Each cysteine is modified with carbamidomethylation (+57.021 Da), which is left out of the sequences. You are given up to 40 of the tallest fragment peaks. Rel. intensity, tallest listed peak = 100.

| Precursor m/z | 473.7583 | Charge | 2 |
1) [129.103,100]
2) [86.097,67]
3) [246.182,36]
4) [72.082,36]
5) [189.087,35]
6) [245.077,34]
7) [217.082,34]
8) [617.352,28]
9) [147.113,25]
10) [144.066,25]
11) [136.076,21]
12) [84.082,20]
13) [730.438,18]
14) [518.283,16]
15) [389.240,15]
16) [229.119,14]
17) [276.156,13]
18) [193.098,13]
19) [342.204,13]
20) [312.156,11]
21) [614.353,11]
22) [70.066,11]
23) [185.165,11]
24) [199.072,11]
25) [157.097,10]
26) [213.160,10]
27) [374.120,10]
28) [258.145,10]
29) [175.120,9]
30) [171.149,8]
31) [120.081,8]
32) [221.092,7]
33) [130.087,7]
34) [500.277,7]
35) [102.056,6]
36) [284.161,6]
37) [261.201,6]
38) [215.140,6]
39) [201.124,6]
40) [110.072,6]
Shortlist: {"DTLVEIEK": 0.99}
Calculated mass: 945.5019 Da; Backbone bonds with an ion: 6 of 7; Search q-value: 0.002; From protein: leucine--tRNA ligase (SMACR_08166, A0A8S8ZKG9); Residues: 31-38; Order not fixed by the main ion series: D1-T2
Peak assignments:
1) [129.103,100] (y1-H2O)
2) [86.097,67] (imm L/I)
3) [246.182,36] (unassigned)
4) [72.082,36] (imm V)
5) [189.087,35] (a2)
6) [245.077,34] (unassigned)
7) [217.082,34] (b2)
8) [617.352,28] (y5)
9) [147.113,25] (y1)
10) [144.066,25] (unassigned)
11) [136.076,21] (unassigned)
12) [84.082,20] (imm K-NH3)
13) [730.438,18] (y6)
14) [518.283,16] (y4)
15) [389.240,15] (y3)
16) [229.119,14] (internal-VE)
17) [276.156,13] (y2)
18) [193.098,13] (unassigned)
19) [342.204,13] (internal-LVE)
20) [312.156,11] (b3-H2O)
21) [614.353,11] (unassigned)
22) [70.066,11] (unassigned)
23) [185.165,11] (internal-LV-CO)
24) [199.072,11] (b2-H2O)
25) [157.097,10] (unassigned)
26) [213.160,10] (internal-LV)
27) [374.120,10] (unassigned)
28) [258.145,10] (y2-H2O)
29) [175.120,9] (unassigned)
30) [171.149,8] (unassigned)
31) [120.081,8] (unassigned)
32) [221.092,7] (unassigned)
33) [130.087,7] (y1-NH3)
34) [500.277,7] (y4-H2O)
35) [102.056,6] (imm E)
36) [284.161,6] (unassigned)
37) [261.201,6] (unassigned)
38) [215.140,6] (internal-TL)
39) [201.124,6] (internal-VE-CO)
40) [110.072,6] (unassigned)

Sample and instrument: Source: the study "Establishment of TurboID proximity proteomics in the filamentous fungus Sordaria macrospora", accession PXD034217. Derived from Sordaria macrospora. Experimental condition: material: mycelium; medium: Sordaria Westergaard's medium with 50 nM biotin and 40 mg/L arginine; time: 4 days growth; treatment: biotin boost 10 µM, 30 min; extract: biotin affinity purification (Strep-Tactin). The sample was digested using trypsin. Acquisition instrument: Q Exactive HF. These are deconvoluted peaks, so an ion of higher charge, the precursor included, can appear at its 1+ m/z.